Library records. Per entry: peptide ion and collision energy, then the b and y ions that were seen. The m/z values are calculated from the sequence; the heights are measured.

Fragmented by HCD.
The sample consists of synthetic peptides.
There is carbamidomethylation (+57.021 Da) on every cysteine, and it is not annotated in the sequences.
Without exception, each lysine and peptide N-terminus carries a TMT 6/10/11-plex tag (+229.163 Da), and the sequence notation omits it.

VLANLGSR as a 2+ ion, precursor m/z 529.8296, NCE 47
175.119 <9999> y1+
262.151 <1100> y2+
319.172 <1600> y3+
329.239 <9398> b1+
432.257 <1300> y4+
442.323 <6699> b2+
513.360 <6801> b3+
546.299 <700> y5+
617.337 <1400> y6+
627.403 <7699> b4+
730.421 <2199> y7+
740.487 <500> b5+
797.508 <400> b6+

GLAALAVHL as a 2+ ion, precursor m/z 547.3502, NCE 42
269.161 <6401> y2+
287.192 <700> b1+
368.229 <300> y3+
400.276 <1600> b2+
439.266 <100> y4+
471.313 <3401> b3+
542.350 <9901> b4+
655.434 <9999> b5+
726.471 <9501> b6+
825.540 <1300> b7+

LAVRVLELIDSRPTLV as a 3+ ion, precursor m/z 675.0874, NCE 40
118.086 <200> y1+
231.170 <900> y2+
332.218 <100> y3+
335.234 <2300> b4++
343.254 <900> b1+
384.768 <300> b5++
414.291 <1400> b2+
429.271 <900> y4+
441.310 <500> b6++
505.832 <2900> b7++
513.360 <1300> b3+
562.374 <2400> b8++
585.372 <300> y5+
618.916 <1700> b9++
672.404 <9901> y6+
676.429 <9999> b10++
719.945 <700> b11++
787.431 <1500> y7+
797.996 <200> b12++
805.485 <200> y14++
841.004 <600> y15++
900.515 <1200> y8+
1010.656 <500> b7+
1013.599 <1400> y9+
1123.740 <400> b8+
1142.642 <800> y10+
1255.726 <600> y11+
1354.794 <300> y12+

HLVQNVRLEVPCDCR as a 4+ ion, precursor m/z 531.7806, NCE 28
175.119 <400> y1+
184.118 <100> b1++
240.660 <1000> b2++
290.194 <1500> b3++
335.150 <3300> y2+
354.134 <8700> y5++
354.224 <1200> b4++
359.556 <300> b7+++
367.229 <2900> b1+
403.668 <200> y6++
411.245 <300> b5++
440.265 <3701> b9+++
450.177 <1100> y3+
460.779 <200> b6++
473.287 <1600> b10+++
480.313 <3798> b2+
515.914 <100> y12+++
538.830 <300> b7++
579.382 <1400> b3+
602.782 <300> y9++
610.207 <2300> y4+
652.316 <400> y10++
659.893 <9999> b9++
707.260 <5297> y5+
773.367 <4899> y12++
822.901 <600> y13++

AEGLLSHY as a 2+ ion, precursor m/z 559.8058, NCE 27
182.081 <100> y1+
301.207 <300> b1+
319.140 <5898> y2+
406.172 <2800> y3+
430.250 <600> b2+
469.269 <7699> b7++
487.271 <400> b3+
519.256 <400> y4+
600.355 <2700> b4+
689.362 <200> y6+
713.440 <5297> b5+
800.472 <9999> b6+

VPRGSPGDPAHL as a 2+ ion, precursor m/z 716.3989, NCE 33
269.161 <4099> y2+
329.239 <1300> b1+
340.198 <300> y3+
437.251 <5297> y4+
498.277 <9999> b8++
546.804 <400> b9++
552.278 <200> y5+
582.322 <900> b10++
650.852 <4399> b11++
706.352 <300> y7+
726.446 <300> b5+
850.405 <100> y9+
995.547 <6699> b8+
1103.559 <800> y11+
1163.637 <1800> b10+

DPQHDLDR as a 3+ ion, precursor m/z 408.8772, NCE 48
175.119 <4499> y1+
290.146 <500> y2+
328.162 <100> y5++
345.197 <9999> b1+
403.230 <1800> y3+
442.250 <900> b2+
518.257 <1200> y4+
570.308 <500> b3+
655.316 <200> y5+